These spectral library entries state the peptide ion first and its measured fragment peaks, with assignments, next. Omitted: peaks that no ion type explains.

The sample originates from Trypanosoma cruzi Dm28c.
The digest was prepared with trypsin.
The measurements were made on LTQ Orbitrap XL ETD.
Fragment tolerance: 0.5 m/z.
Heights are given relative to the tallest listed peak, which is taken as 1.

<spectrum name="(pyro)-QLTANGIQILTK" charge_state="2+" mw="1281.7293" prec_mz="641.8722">
<masses>248.17 308.18 326.19 361.23 379.13 397.24 474.43 511.29 512.34 529.95 568.24 602.38 603.43 653.40 664.43 681.34 682.36 715.42 772.48 773.55 809.56 886.51 887.46 905.46 906.54 922.55 923.48 1018.58 1035.54 1036.61 1136.63 1137.72</masses>
<heights>0.249 0.126 0.226 0.318 0.245 0.142 0.335 0.363 0.086 0.381 0.341 0.792 0.190 0.155 0.100 0.339 0.141 0.157 1.000 0.225 0.084 0.447 0.163 0.120 0.089 0.372 0.156 0.079 0.360 0.203 0.139 0.093</heights>
<label>"y2" "b3-H2O" "b3" "y3" "b4-H2O" "b4" "y4" "b5" "b5 M+1" "y10++" "b6" "y5" "y5 M+1" "a7" "b7-NH3" "b7" "b7 M+1" "y6" "y7" "y7 M+1" "b8" "y8" "y8 M+1" "b9-NH3" "b9-NH3 M+1" "b9" "b9 M+1" "b10-NH3" "b10" "b10 M+1" "b11" "b11 M+1"</label>
</spectrum>
How sure: confident, 99%

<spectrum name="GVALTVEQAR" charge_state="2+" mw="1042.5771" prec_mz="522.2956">
<masses>175.12 228.14 246.04 313.19 341.22 374.24 399.88 414.27 424.21 435.37 442.25 444.38 485.25 486.27 487.29 541.29 542.36 602.34 603.37 652.33 670.52 685.40 703.39 704.36 798.47 816.48 817.49 869.45 887.48 888.49</masses>
<heights>0.054 0.194 0.077 0.151 0.273 0.213 0.112 0.085 0.149 0.419 0.251 0.181 0.087 0.303 0.045 0.136 0.044 0.632 0.145 0.053 0.056 0.028 1.000 0.308 0.084 0.195 0.074 0.106 0.121 0.074</heights>
<label>"y1" "b3" "y2" "a4" "b4" "y3" "y7-H2O++" "a5" "b5-H2O" "y8-H2O++" "b5" "y8++" "y4-H2O" "y4-NH3" "y4-NH3 M+1" "b6" "b6 M+1" "y5" "y5 M+1" "b7-H2O" "b7" "y6-H2O" "y6" "y6 M+1" "b8" "y7" "y7 M+1" "b9" "y8" "y8 M+1"</label>
</spectrum>
How sure: confident, 99%

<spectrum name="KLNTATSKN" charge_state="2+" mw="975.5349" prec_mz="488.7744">
<masses>429.28 449.37 611.37 621.29 629.35 716.32 717.38 735.34 844.55 848.39</masses>
<heights>0.334 0.552 0.351 0.351 0.601 1.000 0.496 0.598 0.781 0.539</heights>
<label>"a4" "y4" "b6-H2O" "y6" "b6" "b7" "b7 M+1" "y7" "b8" "y8"</label>
</spectrum>
How sure: confident, 99%

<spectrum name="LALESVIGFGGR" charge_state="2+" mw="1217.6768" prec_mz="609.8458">
<masses>289.16 298.30 353.29 427.28 436.27 437.30 475.33 486.36 493.27 494.30 508.93 514.35 517.94 613.40 705.46 706.41 708.49 709.48 726.50 727.48 765.45 774.54 783.43 784.49 792.49 793.52 912.59 921.47 922.50 1034.54</masses>
<heights>0.114 0.045 0.119 0.060 0.277 0.040 0.503 0.040 1.000 0.251 0.087 0.040 0.195 0.085 0.174 0.072 0.140 0.045 0.171 0.078 0.083 0.039 0.072 0.046 0.435 0.161 0.044 0.171 0.074 0.079</heights>
<label>"y3" "b3" "y7++" "b4" "y4" "y4 M+1" "y5-H2O" "a5" "y5" "y5 M+1" "y10-H2O++" "b5" "y10++" "b6" "y7" "y7 M+1" "b7-H2O" "b7-H2O M+1" "b7" "b7 M+1" "b8-H2O" "y8-H2O" "b8" "b8 M+1" "y8" "y8 M+1" "b9-H2O" "y9" "y9 M+1" "y10"</label>
</spectrum>
How sure: confident, 99%

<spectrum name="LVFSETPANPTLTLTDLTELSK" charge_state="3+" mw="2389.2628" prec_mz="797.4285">
<masses>347.21 476.27 576.32 577.33 627.15 677.45 686.67 690.46 716.55 734.14 805.53 806.52 848.63 850.79 857.79 906.47 958.30 1013.99 1016.29 1019.59 1020.61 1089.76 1103.59 1120.57 1122.88 1353.69 1354.67</masses>
<heights>0.116 0.364 0.197 0.317 0.369 0.761 0.198 0.181 0.359 0.583 0.417 0.226 0.438 0.128 0.554 1.000 0.669 0.173 0.110 0.205 0.163 0.242 0.104 0.130 0.487 0.158 0.105</heights>
<label>"y3" "y4" "b5" "y5" "b12-H2O++" "b6 or b13-H2O++" "b13++" "y6" "y13++" "b14-H2O++" "y7" "y7 M+1" "y16-H2O++" "b16++" "y16++" "y8" "b18++" "b19-H2O++ or b19-NH3++" "y19++" "y9" "y9 M+1" "y20++" "y10-NH3" "y10" "b21++" "b13-H2O" "b13-H2O M+1"</label>
</spectrum>
How sure: confident, 99%

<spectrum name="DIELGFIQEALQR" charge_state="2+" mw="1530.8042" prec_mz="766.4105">
<masses>303.13 358.01 416.28 471.36 616.40 675.40 857.46 858.47 1004.52 1061.50 1062.46</masses>
<heights>0.368 0.348 0.643 0.314 0.366 0.535 0.625 0.311 0.378 1.000 0.314</heights>
<label>"y2" "b3" "y3" "b4" "y5" "b6" "y7" "y7 M+1" "y8" "y9" "y9 M+1"</label>
</spectrum>
How sure: confident, 99%